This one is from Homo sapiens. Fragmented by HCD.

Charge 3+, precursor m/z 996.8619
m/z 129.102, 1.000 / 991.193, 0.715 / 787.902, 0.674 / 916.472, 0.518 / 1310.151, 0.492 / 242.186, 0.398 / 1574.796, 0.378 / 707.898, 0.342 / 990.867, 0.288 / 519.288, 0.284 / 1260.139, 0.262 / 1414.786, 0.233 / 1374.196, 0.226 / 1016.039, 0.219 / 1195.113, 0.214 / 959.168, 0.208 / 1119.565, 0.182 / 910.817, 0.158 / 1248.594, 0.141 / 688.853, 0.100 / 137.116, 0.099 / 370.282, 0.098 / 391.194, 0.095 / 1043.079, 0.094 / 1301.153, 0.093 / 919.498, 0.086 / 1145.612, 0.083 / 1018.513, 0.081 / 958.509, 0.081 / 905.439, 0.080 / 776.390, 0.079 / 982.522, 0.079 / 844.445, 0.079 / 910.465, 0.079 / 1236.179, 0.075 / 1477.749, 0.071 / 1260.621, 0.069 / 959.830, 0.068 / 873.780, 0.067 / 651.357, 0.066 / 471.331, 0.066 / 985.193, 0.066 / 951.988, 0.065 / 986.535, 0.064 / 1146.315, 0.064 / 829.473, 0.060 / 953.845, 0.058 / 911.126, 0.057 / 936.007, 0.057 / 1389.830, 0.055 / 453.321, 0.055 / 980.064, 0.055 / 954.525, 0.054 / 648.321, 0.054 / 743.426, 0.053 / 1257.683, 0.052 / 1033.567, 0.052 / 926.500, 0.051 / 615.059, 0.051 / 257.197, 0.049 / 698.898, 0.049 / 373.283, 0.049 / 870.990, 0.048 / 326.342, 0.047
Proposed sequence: LKKTETQEKNTLPTKETIEQEKRSE, probability 99%
Formula: C126H218N36O47
Monoisotopic mass: 2987.5775 Da
Precursor mass error: -4.6 ppm
Bonds covered: 20 of 24
Taxon: Homo sapiens
Precursor neutral mass: 2987.564 Da
Stretches of unproven order: T6-Q7, N10-T11, R23-E25
Explained peaks: 991.193 precursor-17^3, 787.902 y13^2, 916.472 y23^3, 1310.151 y22^2, 242.186 b2, 1574.796 y13, 707.898 b12^2, 990.867 precursor-18^3, 519.288 y4, 1414.786 b12, 1374.196 y23^2, 1016.039 y17^2, 1195.113 y20^2, 959.168 y24^3, 1119.565 y9, 1248.594 y10, 688.853 y11^2, 370.282 b3, 391.194 y3, 1301.153 y22-18^2, 1018.513 y8, 958.509 b8, 905.439 y7, 776.390 y6, 844.445 y14^2, 1477.749 y12, 651.357 b11^2, 471.331 b4, 951.988 y16^2, 829.473 b7, 453.321 b4-18, 648.321 y5, 1033.567 b18-18^2, 926.500 b16-18^2, 257.197 int. KK, 698.898 b12-18^2, 870.990 b15^2